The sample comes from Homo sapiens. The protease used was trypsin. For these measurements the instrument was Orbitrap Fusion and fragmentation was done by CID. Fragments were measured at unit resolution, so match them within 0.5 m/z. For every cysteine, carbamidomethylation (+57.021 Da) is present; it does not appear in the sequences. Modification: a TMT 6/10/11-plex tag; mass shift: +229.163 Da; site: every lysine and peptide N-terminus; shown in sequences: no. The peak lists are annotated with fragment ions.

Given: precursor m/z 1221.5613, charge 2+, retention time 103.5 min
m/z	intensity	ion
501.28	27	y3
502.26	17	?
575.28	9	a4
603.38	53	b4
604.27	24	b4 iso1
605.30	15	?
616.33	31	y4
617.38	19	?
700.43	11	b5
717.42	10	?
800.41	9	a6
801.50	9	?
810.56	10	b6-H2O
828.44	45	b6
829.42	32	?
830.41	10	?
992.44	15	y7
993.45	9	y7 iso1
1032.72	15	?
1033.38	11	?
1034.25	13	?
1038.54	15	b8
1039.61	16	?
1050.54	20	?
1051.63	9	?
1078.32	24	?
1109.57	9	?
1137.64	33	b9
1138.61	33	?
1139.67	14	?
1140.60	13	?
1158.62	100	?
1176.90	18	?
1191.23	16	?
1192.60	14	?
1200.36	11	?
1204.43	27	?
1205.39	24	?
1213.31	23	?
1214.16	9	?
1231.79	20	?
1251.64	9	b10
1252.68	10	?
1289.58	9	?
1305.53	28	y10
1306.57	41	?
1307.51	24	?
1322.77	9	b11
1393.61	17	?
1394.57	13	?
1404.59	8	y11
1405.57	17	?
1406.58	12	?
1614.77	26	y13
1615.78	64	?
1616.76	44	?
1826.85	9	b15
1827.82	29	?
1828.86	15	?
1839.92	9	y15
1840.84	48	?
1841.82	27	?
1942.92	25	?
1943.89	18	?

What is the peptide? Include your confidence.
DSGNPQPLVNAQCTDDYYR
Chance of being right: 0.99
Close rivals: none found

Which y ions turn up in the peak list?
y3, y4, y7, y10, y11, y13 and y15.